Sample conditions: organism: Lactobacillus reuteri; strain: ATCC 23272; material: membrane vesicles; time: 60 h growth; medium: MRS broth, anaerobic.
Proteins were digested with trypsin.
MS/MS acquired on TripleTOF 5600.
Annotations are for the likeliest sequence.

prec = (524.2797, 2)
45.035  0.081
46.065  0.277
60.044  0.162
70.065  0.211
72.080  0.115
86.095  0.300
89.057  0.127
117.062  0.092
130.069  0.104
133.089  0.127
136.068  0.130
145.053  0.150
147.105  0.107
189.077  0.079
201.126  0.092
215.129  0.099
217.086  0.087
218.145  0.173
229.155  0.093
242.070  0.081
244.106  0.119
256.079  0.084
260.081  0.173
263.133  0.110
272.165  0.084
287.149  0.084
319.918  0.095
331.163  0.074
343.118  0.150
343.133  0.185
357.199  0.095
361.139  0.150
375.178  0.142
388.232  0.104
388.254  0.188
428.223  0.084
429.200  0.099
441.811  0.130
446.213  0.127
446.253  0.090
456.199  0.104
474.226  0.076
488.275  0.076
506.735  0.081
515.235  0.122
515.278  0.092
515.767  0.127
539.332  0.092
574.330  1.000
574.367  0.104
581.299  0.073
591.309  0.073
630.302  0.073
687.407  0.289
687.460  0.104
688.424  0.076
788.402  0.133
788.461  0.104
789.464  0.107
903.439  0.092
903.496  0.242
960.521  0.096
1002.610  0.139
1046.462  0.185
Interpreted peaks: a1 at 60.04, imm. L/I at 86.10, a2 at 117.06, y2-17 at 201.13, y2 at 218.15, b3-18 at 242.07, int WG at 244.11, b3 at 260.08, b4-18 at 343.12, b4 at 361.14, y4 at 388.25, int WGLA at 428.22, b5-18 at 456.20, b5 at 474.23, precursor-18^2 at 515.28, precursor-17^2 at 515.77, y5 at 574.33, y6 at 687.41, y7 at 788.46, y8 at 903.50, y9 at 960.52
What it could be:
#1 SGDTIWGLAK, 99%
PTMs: none
Chemical formula: C47H74N12O15
Error: +4.9 ppm
Backbone bonds with an ion: 7 of 9
Organism: Limosilactobacillus reuteri
Measured neutral mass: 1046.545 Da
Stretches of unproven order: G7-L8, A9-K10